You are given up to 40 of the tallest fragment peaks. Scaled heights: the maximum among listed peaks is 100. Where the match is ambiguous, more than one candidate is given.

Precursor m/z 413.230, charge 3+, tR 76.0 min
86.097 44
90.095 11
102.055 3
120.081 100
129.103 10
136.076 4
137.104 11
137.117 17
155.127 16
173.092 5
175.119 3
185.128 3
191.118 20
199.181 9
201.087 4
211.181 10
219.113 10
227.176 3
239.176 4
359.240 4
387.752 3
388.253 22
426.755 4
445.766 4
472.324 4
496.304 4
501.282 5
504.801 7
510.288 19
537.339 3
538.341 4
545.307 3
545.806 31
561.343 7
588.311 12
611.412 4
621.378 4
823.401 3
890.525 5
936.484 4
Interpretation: FAEDLR[Label:13C(6)15N(4)]PMLK[Label:13C(6)15N(2)] (prob. 0.99)
PTMs: a heavy SILAC label on R6 and a heavy SILAC label on K10
Elemental formula: C43[13C]12H90N8[15N]6O15S
Calculated mass: 1236.6655 Da
Explained intensity: 70%
Backbone bonds with an ion: 6 of 9
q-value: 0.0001
From protein: LD05247p (Dmel\CG8839, Q7K2E1)
Residues: 273-282
Protein's organism: Drosophila melanogaster
Neutral mass: 1236.668 Da
Order not fixed by the main ion series: L5-R6, P7-L9
Fragment ions: Imm-F = 120.081, Imm-L/I = 86.097, y9^2+ = 545.806, y6^2+ = 388.253, a2 = 191.118, y8^2+ = 510.288, y1-H2O = 137.117, y1 = 155.127, b2 = 219.113, y8-H2O^2+ = 501.282, int(AE-CO) = 173.092, y7 = 890.525, y4 = 496.304, y7^2+ = 445.766, int(AE) = 201.087, Imm-E = 102.055

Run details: Species of origin: Drosophila melanogaster. Conditions of this sample: strain: S2R+; material: cells; silac mix: Hakai knockdown (heavy) vs lacZ control knockdown (light), forward. Peptides were produced with trypsin as the protease. The spectra come from Q Exactive Plus, and fragmentation was by HCD.